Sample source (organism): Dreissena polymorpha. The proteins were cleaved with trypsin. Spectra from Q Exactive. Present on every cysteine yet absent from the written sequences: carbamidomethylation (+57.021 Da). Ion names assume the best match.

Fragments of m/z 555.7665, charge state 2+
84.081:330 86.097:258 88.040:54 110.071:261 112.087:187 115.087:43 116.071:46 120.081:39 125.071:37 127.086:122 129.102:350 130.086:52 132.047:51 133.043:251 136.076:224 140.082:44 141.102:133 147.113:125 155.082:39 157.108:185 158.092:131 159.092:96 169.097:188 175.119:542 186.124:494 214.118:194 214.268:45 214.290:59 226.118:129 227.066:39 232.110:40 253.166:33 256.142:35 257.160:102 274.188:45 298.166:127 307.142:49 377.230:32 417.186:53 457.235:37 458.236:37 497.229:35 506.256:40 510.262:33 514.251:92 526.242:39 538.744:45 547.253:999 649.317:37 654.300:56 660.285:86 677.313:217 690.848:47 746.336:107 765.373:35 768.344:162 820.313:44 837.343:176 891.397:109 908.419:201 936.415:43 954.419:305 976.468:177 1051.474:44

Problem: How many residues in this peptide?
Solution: A total of 8 residues.

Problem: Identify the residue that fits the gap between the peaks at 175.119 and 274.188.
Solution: The difference is 99.069, which corresponds to valine (V), residue mass 99.068.

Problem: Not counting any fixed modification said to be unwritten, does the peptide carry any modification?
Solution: No reportable modification.

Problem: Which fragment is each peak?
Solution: 175.119 = y1 +R; 274.188 = y2 +V; 654.300 = y5 +GYC; 768.344 = y6 +N; 954.419 = y7 +W; 457.235 = b3 +RWN; 514.251 = b4 +G; 677.313 = b5 +Y; 837.343 = b6 +C; 936.415 = b7 +V; 157.108 = y1-H2O; 158.092 = y1-NH3; 257.160 = y2-NH3; 417.186 = y3-NH3; 497.229 = b4-NH3; 660.285 = b5-NH3; 820.313 = b6-NH3; 649.317 = a5; 908.419 = a7; 547.253 = p-NH3 2+; 112.087 = Imm-R-NH3; 133.043 = Imm-C(cam); 136.076 = Imm-Y; 159.092 = Imm-W

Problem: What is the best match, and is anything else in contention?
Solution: RWNGYCVR
How sure: very strong

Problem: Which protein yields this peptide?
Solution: Uncharacterized protein (DPMN_037632, A0A9D4MDX9), residues 63 to 70; the same sequence is also encoded elsewhere (other genes: 1).